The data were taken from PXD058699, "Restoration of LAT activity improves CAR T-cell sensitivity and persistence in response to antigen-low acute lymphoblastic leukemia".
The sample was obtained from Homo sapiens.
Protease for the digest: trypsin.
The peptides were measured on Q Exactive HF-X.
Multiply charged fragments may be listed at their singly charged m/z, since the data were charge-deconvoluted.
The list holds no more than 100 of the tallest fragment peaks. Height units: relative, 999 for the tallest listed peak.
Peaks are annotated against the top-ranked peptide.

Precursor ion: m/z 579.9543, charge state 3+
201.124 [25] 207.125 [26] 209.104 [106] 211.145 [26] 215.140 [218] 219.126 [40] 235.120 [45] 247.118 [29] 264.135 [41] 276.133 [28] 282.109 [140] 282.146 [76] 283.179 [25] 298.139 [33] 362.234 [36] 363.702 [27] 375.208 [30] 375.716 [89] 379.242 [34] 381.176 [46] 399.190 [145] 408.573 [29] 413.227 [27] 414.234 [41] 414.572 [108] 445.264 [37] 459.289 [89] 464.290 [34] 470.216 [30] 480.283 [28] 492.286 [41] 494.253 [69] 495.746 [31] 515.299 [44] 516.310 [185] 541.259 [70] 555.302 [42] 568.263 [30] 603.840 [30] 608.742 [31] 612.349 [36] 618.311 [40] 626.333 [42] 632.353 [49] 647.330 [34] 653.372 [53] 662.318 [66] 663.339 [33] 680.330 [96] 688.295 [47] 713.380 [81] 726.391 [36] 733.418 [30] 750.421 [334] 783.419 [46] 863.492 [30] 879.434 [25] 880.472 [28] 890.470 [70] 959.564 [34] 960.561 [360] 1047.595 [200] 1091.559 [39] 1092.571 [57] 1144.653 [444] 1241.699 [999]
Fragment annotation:
mz,ion
362.23,y3
459.29,y4
516.31,y5
653.37,y6
750.42,y7
375.72,y7++
960.56,y9
1047.60,y10
1144.65,y11
1241.70,y12
215.14,b2
515.30,y10-H2O++
612.35,y12-H2O++
713.38,y14-H3PO4++
399.19,b4-H3PO4
680.33,b7-H3PO4
890.47,b9-H3PO4
207.13,internal-PH-CO
211.15,internal-PL
235.12,internal-PH
264.14,internal-PPS-H2O
282.15,internal-PPS
492.29,internal-PPSPL
ID: TLS[Phospho]DPPSPLPHGPPNK[Label:2H(4)], probability 95%
Modified residues: phosphorylation on S3 and a SILAC label on K16 | Chemical formula: C74H113[2H]4N20O26P | Calculated monoisotopic mass: 1736.8437 Da | Mass error: -1.5 ppm | Share of listed intensity explained: 67% | Bond coverage: 10 of 15 | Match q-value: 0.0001 | From protein: Arf-GAP with SH3 domain, ANK repeat and PH domain-containing protein 1 (ASAP1, Q9ULH1) | Protein's organism: Homo sapiens | Observed mass: 1736.841 Da